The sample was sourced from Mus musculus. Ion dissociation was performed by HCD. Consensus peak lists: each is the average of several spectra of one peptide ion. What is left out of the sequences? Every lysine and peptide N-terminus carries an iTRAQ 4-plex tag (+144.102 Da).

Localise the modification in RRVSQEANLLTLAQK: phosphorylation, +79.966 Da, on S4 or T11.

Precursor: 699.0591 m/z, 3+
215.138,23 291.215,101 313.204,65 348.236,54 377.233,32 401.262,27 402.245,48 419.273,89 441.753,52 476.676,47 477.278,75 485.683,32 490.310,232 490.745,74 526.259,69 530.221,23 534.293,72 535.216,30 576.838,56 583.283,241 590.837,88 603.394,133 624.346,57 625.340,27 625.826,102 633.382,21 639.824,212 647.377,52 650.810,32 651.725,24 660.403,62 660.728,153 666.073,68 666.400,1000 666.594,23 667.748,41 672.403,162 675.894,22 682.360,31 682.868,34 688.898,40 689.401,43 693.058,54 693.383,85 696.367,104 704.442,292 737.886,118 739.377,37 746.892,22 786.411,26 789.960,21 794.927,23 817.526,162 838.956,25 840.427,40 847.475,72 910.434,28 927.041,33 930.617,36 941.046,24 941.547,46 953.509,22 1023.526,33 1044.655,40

b8++ at 583.283, b9++ at 639.824 and y5 at 704.442 will fit S4 but will not fit T11. The modified residue is S4: RRVS[Phospho]QEANLLTLAQK.

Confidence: 0.99
Peak assignments:
int. LT: 215.14
y1: 291.22
b4-H3PO4++: 313.20
b5-H3PO4++: 377.23
y2-H2O: 401.26
y2-NH3: 402.25
y2: 419.27
b6-H3PO4++: 441.75
b7-H3PO4++: 477.28
y3: 490.31
b6++: 490.75
b7++: 526.26
b8-H3PO4++: 534.29
b8++: 583.28
b9-H3PO4++: 590.84
y4: 603.39
b9++: 639.82
b10-H3PO4++: 647.38
parent-H3PO4+++: 666.40
parent-H2O+++: 693.06
parent-NH3+++: 693.38
b10++: 696.37
y5: 704.44
b11-H2O++: 737.89
b11++: 746.89
b13-H3PO4++: 789.96
b12-NH3++: 794.93
y6: 817.53
b13++: 838.96
y7: 930.62
y8: 1044.66